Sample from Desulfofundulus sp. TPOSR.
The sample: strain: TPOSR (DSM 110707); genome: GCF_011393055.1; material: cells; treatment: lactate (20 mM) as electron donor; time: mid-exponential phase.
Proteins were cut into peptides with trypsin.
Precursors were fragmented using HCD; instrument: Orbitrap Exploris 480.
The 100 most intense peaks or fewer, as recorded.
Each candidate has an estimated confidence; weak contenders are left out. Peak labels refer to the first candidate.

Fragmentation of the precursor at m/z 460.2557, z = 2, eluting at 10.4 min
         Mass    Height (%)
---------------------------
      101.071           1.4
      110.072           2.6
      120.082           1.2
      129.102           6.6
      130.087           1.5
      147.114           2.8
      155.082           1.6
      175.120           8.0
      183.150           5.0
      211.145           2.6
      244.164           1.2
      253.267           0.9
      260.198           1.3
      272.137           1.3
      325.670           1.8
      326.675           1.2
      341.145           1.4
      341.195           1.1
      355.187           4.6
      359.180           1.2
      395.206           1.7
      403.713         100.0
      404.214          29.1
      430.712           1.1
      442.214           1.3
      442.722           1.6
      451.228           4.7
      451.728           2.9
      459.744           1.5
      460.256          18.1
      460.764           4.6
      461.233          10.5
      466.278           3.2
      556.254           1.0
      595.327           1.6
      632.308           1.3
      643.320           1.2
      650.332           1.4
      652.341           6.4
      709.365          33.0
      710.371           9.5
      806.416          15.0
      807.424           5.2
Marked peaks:
ion	m/z
y1	175.120
y3	466.278
y4	595.327
y5	652.341
y6	709.365
y6^2	355.187
y7	806.416
y7^2	403.713
b2	211.145
y7-17^2	395.206
a2	183.150
p^2	460.256
internal-PG	155.082
internal-PGGE	341.145
internal-PGGEYK	632.308
y7^2+i	404.214
y6+i	710.371
y7+i	807.424
Putative peptide: LPGGEYKR
Probability correct: 99%
Formula: C41H66N12O12
Theoretical neutral mass: 918.4923 Da
Matched intensity: 81%
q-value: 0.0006
Precursor neutral mass: 918.497 Da